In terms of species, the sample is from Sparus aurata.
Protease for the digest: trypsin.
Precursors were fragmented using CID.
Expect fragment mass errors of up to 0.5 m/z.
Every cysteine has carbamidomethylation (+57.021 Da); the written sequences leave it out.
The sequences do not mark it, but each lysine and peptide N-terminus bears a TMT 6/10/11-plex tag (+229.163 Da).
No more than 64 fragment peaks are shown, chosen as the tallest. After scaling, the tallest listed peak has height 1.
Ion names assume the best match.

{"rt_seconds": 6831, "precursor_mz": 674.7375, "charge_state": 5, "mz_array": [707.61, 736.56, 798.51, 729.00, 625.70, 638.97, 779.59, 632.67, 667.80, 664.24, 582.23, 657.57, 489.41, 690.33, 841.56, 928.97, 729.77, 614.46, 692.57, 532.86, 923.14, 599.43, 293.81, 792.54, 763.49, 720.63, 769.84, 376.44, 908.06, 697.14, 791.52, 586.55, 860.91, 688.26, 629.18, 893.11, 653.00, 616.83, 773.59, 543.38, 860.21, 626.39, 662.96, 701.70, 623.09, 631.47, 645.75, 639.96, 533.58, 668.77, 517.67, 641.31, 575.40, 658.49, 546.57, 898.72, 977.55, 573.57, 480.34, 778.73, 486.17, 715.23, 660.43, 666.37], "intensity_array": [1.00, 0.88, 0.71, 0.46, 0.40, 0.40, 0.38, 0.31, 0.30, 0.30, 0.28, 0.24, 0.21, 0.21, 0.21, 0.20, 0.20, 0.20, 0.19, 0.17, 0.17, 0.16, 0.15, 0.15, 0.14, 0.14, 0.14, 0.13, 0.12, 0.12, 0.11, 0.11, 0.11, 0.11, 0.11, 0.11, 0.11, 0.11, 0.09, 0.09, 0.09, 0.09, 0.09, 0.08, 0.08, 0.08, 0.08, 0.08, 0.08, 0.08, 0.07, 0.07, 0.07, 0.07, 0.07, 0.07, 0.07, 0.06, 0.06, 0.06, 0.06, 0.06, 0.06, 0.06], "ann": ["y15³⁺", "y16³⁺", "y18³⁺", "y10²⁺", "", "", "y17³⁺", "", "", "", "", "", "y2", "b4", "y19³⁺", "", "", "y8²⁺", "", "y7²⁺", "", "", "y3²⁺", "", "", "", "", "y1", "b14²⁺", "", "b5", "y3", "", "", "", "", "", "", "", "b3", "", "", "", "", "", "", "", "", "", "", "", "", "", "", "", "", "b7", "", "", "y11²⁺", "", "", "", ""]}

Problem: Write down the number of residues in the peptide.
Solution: Residues: 25.

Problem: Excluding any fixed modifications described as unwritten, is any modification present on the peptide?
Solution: Yes. To be listed: oxidation on M14.

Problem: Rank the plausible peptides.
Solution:
1) SLLFTGEGESPCCM[Oxidation]VDNYRPPQPLK (98%)

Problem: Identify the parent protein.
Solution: Carbonic anhydrase (cahz, A0A671VMP8), residues 227 to 251.

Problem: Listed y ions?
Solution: y1, y2, y3, y7, y8, y10, y11, y15, y16, y17, y18 and y19.